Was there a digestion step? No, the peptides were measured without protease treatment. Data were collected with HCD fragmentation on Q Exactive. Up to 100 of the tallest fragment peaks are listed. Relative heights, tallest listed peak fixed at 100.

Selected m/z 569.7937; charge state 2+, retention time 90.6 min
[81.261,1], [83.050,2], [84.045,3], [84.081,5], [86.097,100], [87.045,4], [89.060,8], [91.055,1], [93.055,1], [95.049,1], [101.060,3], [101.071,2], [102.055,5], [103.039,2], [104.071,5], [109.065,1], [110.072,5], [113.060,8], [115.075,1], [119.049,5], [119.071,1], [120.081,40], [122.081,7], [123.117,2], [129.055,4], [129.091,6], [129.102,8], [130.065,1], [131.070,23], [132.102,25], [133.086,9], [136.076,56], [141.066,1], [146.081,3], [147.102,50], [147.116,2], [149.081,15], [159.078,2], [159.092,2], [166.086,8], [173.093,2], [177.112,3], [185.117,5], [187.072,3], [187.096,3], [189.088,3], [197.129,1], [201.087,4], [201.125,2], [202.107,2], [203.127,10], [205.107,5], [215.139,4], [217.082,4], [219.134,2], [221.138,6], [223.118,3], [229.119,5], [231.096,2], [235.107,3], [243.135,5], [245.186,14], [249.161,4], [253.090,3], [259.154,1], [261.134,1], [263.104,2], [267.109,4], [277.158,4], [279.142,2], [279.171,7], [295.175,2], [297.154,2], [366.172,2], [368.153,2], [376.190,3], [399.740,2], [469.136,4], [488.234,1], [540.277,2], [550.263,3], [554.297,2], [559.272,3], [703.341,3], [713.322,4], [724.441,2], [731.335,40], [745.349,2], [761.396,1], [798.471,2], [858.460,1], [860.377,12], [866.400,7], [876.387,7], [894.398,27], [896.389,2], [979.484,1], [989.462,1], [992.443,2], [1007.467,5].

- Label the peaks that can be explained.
  84.045 → imm(E-18)
86.097 → imm(L/I)
102.055 → imm(E)
110.072 → imm(H)
132.102 → y1
136.076 → imm(Y)
189.088 → int(TS)
231.096 → int(ET)
245.186 → y2
267.109 → b2
366.172 → b6^2
368.153 → b3
550.263 → b5-18
703.341 → a6
713.322 → b6-18
731.335 → b6
866.400 → a7
876.387 → b7-18
894.398 → b7

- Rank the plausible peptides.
  HETSLYYLL 0.99